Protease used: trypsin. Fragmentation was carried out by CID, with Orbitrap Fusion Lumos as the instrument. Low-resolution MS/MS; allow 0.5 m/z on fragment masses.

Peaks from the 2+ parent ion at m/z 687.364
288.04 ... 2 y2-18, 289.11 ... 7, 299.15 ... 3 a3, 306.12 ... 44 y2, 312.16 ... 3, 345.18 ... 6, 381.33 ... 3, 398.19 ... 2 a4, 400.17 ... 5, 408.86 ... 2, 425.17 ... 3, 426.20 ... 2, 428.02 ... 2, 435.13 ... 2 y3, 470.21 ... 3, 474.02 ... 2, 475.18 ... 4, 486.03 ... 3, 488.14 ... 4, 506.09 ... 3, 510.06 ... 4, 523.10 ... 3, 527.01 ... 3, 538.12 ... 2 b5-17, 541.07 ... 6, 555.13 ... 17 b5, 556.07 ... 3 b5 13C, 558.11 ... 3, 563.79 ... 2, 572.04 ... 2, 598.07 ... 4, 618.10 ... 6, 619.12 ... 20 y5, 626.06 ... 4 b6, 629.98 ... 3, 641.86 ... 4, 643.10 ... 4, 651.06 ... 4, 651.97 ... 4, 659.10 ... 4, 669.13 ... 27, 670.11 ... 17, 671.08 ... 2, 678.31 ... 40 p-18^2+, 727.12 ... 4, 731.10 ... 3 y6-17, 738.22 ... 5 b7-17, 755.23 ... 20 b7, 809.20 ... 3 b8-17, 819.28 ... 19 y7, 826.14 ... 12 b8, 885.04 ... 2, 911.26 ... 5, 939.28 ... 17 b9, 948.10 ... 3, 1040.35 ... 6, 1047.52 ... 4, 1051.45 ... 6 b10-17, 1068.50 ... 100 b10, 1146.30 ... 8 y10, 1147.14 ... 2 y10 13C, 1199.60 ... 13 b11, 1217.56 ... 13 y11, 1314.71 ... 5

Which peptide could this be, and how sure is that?
RAVVEAEAIEMR
Estimated probability: 99%

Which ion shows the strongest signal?
The ion b10 gives the peak at m/z 1068.50; it corresponds to the first 10 residues (RAVVEAEAIE), charge 1+.

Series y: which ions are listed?
y2, y3, y5, y7, y10 and y11.